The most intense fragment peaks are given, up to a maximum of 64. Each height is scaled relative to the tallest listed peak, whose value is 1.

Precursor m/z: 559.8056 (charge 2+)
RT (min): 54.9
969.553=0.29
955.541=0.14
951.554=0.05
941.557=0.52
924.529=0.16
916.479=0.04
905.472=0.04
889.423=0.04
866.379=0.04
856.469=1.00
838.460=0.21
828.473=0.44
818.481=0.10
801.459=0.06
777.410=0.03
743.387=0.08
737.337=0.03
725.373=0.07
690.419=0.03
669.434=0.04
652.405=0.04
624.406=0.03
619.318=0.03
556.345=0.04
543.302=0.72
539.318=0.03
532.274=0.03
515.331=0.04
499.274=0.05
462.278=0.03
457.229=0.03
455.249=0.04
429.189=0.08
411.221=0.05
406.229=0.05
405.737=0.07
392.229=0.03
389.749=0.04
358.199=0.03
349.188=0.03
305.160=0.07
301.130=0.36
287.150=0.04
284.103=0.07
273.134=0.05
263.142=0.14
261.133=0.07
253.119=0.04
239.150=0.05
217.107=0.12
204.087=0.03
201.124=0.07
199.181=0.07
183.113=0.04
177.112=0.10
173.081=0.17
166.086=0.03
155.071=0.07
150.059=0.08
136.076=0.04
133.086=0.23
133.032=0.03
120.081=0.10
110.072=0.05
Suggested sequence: YHQKSVLIM
Posterior probability: 0.99
Modified residues: none
Chemical formula: C51H83N13O13S
Mass error: +1.1 ppm
Explained intensity: 53%
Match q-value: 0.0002
Protein match: Glutamine--fructose-6-phosphate aminotransferase [isomerizing] 1 (GFPT1, Q06210)
Species: Homo sapiens
Interpreted peaks:
856.469,b7
941.557,a8
828.473,a7
301.130,b2
969.553,b8
838.460,b7-H2O
263.142,y2
955.541,y8
818.481,y7
150.059,y1
743.387,b6
429.189,b3
725.373,b6-H2O
801.459,y7-NH3
110.072,H immonium
273.134,a2
136.076,Y immonium
690.419,y6

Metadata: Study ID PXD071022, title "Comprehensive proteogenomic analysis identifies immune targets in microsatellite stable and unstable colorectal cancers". The specimen is from Homo sapiens. HLA class I immunopeptidomics of primary colorectal tumours was combined with matched RNA-seq. The aim was to find tumour-associated and aberrantly expressed tumour-specific antigens, and to test whether microsatellite-stable tumours are antigen poor compared with microsatellite-unstable ones. Each tumour gave one immunoprecipitation, injected twice. The sample: material: primary tumor tissue (colon); clinical group: colorectal adenocarcinoma; extract: HLA class I peptides (W6/32 immunoprecipitation). Take into account that no protease digestion was applied to these peptides. Instrument used: Orbitrap Ascend.